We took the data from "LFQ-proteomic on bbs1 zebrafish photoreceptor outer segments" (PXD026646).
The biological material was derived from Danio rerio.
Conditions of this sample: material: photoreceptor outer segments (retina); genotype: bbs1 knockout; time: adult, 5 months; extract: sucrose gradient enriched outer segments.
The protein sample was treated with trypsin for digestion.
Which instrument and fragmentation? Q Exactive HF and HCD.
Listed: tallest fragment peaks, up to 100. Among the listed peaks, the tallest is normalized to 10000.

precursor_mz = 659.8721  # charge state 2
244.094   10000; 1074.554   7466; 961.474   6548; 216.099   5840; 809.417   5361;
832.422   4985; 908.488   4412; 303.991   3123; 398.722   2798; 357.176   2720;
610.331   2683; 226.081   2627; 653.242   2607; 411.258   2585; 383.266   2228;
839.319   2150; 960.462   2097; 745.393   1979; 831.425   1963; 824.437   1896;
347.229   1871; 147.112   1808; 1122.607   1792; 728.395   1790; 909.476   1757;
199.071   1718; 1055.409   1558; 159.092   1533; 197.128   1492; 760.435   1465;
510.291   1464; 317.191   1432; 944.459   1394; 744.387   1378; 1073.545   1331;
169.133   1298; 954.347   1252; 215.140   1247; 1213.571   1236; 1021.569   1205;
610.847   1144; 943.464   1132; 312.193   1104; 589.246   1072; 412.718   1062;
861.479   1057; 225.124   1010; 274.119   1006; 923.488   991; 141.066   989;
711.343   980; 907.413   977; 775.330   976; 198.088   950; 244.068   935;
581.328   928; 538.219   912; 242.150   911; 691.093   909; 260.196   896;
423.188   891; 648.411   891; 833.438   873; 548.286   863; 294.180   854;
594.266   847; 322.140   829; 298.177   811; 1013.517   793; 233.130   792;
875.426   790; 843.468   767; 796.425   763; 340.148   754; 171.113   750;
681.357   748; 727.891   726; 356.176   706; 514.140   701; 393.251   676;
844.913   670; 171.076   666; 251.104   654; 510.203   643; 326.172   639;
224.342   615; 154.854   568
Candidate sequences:
1. VPTLVGAAVNYSK	confident, 99%
Modified residues: none | Elemental formula: C60H99N15O18 | Calculated mass: 1317.7293 Da | Mass error: +0.3 ppm | Explained intensity: 19% | Source protein: ATP synthase subunit g (atp5l, Q6P6E0) | Precursor neutral mass: 1317.730 Da
Peak identities: 809.42 = y8, 908.49 = y9, 610.33 = y5, 411.26 = b4, 383.27 = a4, 147.11 = y1, 1122.61 = y11, 197.13 = b2, 169.13 = a2, 1021.57 = y10, 298.18 = b3, 681.36 = y6, 393.25 = b4-H2O